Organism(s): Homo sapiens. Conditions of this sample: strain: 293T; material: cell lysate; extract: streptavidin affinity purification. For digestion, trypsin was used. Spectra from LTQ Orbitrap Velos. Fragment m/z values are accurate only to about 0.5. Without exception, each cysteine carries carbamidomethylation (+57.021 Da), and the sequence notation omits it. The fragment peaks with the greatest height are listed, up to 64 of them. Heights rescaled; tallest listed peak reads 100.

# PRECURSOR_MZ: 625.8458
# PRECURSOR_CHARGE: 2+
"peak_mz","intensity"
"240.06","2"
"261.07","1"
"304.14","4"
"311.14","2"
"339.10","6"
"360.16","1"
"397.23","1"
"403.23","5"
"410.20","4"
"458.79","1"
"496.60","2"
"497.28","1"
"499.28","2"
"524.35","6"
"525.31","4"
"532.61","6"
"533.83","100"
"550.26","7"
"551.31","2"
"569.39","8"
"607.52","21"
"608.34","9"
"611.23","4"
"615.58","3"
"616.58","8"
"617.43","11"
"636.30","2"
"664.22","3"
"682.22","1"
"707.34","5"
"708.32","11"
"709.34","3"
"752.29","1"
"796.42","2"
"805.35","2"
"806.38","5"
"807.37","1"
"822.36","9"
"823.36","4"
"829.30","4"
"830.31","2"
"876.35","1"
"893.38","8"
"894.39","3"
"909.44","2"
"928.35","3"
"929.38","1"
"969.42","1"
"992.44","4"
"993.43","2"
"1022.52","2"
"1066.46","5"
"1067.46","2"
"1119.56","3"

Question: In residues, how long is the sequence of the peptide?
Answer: A total of 11 residues.

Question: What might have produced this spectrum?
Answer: IAPYVAHNFSK(+4) 99%

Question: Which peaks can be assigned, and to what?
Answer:
499.28	y4
636.30	y5
707.34	y6
806.38	y7
1066.46	y9
533.83	y9^2+
569.39	y10^2+
1119.56	y10-H2O
616.58	parent-H2O^2+
807.37	y7 iso1
1067.46	y9 iso1

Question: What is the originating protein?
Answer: Pyruvate carboxylase, mitochondrial (PC, P11498), residues 590 to 600.

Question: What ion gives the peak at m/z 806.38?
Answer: The peak at m/z 806.38 belongs to y7, i.e. the last 7 residues (VAHNFSK), charge 1+.

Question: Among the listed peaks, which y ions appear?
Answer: y4, y5, y6, y7, y9 and y10.